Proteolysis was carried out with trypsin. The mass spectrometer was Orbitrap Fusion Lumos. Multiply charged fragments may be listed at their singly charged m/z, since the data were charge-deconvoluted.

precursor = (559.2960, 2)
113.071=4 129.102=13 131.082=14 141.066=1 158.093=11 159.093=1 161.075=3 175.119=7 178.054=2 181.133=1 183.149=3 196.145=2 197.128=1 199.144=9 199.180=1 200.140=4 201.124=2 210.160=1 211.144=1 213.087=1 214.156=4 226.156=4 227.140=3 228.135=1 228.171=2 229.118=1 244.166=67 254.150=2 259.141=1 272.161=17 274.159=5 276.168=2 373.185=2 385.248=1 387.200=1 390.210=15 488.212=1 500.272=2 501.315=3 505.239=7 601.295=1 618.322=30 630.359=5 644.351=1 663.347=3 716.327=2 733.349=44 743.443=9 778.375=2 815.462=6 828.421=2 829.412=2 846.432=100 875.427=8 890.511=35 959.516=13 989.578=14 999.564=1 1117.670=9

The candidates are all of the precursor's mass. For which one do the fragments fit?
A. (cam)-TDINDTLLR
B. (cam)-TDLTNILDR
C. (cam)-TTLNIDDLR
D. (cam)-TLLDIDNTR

D.

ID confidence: 85%
Identified fragments:
- a1, 131.082
- y1-NH3, 158.093
- y1, 175.119
- LD-CO internal, 201.124
- LD internal, 229.118
- a2, 244.166
- b2-H2O, 254.150
- y2-NH3, 259.141
- b2, 272.161
- y2, 276.168
- y3-NH3, 373.185
- b3, 385.248
- y3, 390.210
- y4-NH3, 488.212
- b4, 500.272
- y4, 505.239
- y5-NH3, 601.295
- y5, 618.322
- y6-NH3, 716.327
- y6, 733.349
- y7-H2O, 828.421
- y7-NH3, 829.412
- y7, 846.432
- y8, 959.516